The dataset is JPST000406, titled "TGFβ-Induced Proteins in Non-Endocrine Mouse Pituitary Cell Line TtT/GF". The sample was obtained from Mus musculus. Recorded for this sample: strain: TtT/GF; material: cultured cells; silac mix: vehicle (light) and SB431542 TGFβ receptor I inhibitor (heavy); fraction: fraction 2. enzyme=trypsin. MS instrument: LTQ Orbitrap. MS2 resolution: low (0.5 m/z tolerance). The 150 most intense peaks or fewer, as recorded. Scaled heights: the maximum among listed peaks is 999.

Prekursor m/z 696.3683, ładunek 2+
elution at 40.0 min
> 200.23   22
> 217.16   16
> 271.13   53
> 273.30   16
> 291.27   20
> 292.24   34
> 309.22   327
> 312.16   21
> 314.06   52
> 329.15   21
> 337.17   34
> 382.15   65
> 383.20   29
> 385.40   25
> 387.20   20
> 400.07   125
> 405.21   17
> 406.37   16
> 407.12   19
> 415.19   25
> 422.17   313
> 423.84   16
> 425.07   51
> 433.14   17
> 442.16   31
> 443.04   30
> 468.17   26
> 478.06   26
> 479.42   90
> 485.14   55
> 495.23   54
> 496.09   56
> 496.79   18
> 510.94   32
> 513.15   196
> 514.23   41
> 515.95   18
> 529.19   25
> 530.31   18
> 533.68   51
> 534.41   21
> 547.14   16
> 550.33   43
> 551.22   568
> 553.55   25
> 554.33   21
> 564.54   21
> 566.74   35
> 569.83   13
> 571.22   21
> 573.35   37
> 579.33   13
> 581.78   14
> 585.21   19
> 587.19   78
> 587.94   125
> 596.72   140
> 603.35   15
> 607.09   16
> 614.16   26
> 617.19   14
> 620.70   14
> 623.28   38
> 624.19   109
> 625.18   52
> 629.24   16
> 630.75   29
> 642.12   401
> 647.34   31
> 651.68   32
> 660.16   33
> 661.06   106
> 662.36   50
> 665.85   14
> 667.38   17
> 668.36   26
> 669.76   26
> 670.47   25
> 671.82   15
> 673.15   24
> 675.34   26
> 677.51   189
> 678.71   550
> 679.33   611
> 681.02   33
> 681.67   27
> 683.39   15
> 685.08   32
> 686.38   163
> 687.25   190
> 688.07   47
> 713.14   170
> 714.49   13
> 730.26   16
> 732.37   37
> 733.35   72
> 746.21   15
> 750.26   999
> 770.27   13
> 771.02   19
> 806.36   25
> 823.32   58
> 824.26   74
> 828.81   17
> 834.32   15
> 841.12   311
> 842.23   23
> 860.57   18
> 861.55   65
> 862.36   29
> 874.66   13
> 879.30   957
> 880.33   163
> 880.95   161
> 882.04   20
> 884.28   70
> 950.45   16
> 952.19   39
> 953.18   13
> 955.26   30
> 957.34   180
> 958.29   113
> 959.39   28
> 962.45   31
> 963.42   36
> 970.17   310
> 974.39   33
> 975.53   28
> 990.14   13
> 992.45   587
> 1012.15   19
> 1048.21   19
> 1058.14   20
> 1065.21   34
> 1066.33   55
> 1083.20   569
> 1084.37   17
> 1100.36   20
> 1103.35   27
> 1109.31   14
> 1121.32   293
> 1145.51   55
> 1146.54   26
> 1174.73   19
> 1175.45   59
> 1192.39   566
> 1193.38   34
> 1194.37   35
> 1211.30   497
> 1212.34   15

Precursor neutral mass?
It comes to 1390.722 Da, via (m/z − 1.00728) × 2.

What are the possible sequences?
AQAELEAQELQR[Label:13C(6)] (0.99)

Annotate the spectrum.
y6 = 750.26; y7 = 879.30; y5 = 679.33; y8 = 992.45; b10 = 1083.20; y4 = 551.22; y10 = 1192.39; b11 = 1211.30; b6 = 642.12; y2 = 309.22; y3 = 422.17; b8 = 841.12; b9 = 970.17; y9 = 1121.32; b5 = 513.15; prec-H2O++ = 687.25; b7 = 713.14; y7 M+1 = 880.33; y10++ = 596.72; y10-H2O++ = 587.94; b4 = 400.07; b6-H2O = 624.19; y11++ or y5-H2O = 661.06; b8-NH3 = 824.26; b4-H2O = 382.15; y10-NH3 = 1175.45; b8-H2O = 823.32; b5-NH3 = 496.09; b10-NH3 = 1066.33; a5 = 485.14; b5-H2O = 495.23; b5 M+1 = 514.23; b9-H2O = 952.19; b11-NH3 = 1194.37; y8-H2O = 974.39; y9-H2O = 1103.35; b8 M+1 = 842.23; b10 M+1 = 1084.37; b11 M+1 = 1212.34

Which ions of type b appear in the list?
b4, b5, b6, b7, b8, b9, b10 and b11.

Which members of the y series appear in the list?
y2, y3, y4, y5, y6, y7, y8, y9 and y10.

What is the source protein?
Plectin (Plec, Q9QXS1), residues 1529 to 1540.